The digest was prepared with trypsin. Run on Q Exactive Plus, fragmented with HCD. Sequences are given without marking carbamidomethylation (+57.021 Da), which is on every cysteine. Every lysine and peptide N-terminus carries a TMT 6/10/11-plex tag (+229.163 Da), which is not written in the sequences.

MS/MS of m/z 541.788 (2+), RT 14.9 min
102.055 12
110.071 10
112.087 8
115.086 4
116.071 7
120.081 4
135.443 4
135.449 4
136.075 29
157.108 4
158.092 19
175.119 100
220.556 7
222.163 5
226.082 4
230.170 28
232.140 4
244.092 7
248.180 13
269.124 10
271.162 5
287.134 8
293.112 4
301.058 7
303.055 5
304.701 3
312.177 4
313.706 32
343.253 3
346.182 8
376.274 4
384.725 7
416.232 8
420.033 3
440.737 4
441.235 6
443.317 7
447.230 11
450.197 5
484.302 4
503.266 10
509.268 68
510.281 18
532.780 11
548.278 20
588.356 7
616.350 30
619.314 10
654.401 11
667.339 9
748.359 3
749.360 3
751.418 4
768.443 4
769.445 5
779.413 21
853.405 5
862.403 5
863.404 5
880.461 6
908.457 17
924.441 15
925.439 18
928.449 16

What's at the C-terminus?
Residue: arginine (R).

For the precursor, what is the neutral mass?
Evaluating 2 × (m/z − 1.00728) gives 1081.561 Da.

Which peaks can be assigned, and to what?
y1 +R = 175.119, y5 = 667.339, b2 +GE = 416.232, b3 +S = 503.266, b4 +L = 616.350, b5 +Y = 779.413, b6 +E = 908.457, y1-H2O = 157.108, y1-NH3 = 158.092, y2-NH3 = 287.134, y3-NH3 = 450.197, a4 = 588.356, a5 = 751.418, a6 = 880.461, p-H2O^2 = 532.780, Imm-E = 102.055, Imm-R-NH3 = 112.087, Imm-Y = 136.075, tag ion = 230.170

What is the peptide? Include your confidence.
GESLYER
Match confidence: 98%